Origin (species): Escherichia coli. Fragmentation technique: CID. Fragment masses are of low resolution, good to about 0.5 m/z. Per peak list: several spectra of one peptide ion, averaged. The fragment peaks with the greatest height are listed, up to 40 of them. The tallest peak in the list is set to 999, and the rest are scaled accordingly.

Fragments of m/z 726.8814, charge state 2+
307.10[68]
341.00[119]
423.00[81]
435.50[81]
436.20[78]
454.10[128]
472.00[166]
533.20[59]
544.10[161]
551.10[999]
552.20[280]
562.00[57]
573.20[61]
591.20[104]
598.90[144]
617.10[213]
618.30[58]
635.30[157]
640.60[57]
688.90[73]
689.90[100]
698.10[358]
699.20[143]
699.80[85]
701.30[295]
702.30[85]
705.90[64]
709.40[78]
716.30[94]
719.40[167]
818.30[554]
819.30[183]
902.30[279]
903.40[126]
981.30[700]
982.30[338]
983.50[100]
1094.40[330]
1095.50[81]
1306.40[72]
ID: TASVIYVPAPFC[+57.0215]K (confidence 99%)
Monoisotopic mass: 1451.7483 Da; Matched intensity: 71%; Source protein: Succinate--CoA ligase [ADP-forming] subunit alpha (sucD, P0AGE9); Order taken from the database: T1-A2, S3-V4, P8-A9, P10-F11
Annotation: y(4) (551.10), y(8) (981.30), y(7) (818.30), y(8) 13C (982.30), y(9) (1094.40), y(4) 13C (552.20), b(9) (902.30), b(6)-H2O (617.10), y(7) 13C (819.30), y(6) (719.40), b(5) (472.00), b(6) (635.30), y(3) or b(5)-H2O (454.10), b(9) 13C (903.40), b(4)-H2O (341.00), b(7)-H2O (716.30), y(9) 13C (1095.50), y(3)-H2O (436.20), b(12) (1306.40), y(2) (307.10), y(4)-H2O (533.20), y(11) 2+ (640.60)